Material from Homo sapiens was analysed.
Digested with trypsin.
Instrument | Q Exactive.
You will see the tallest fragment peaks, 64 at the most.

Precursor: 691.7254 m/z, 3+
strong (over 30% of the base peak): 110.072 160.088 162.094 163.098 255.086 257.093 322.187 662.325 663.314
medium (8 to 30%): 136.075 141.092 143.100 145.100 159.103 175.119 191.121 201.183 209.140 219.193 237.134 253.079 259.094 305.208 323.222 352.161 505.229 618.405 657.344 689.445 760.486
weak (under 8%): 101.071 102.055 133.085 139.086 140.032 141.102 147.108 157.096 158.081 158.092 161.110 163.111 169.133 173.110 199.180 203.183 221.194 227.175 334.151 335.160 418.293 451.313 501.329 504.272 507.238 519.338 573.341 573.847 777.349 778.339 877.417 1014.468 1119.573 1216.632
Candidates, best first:
1. [+304.2054]-LTVAAPPSGGPGFLSIER (0.90)
Mods: an iTRAQ 8-plex tag on the N-terminus; Formula: C87[13C]7H153N24[15N]O27; Calculated monoisotopic mass: 2072.1573 Da; Explained intensity: 13%; Bonds covered: 9 of 17; Neutral mass: 2072.154 Da; Order taken from the database: S8-L14, S15-E17
Marked peaks: 102.055 -> E immonium, 158.092 -> y1-NH3, 175.119 -> y1, 305.208 -> whole tag, 418.293 -> b1, 501.329 -> b2-H2O, 504.272 -> y4, 519.338 -> b2, 618.405 -> b3, 657.344 -> y13^2, 689.445 -> b4, 760.486 -> b5, 1119.573 -> y11, 1216.632 -> y12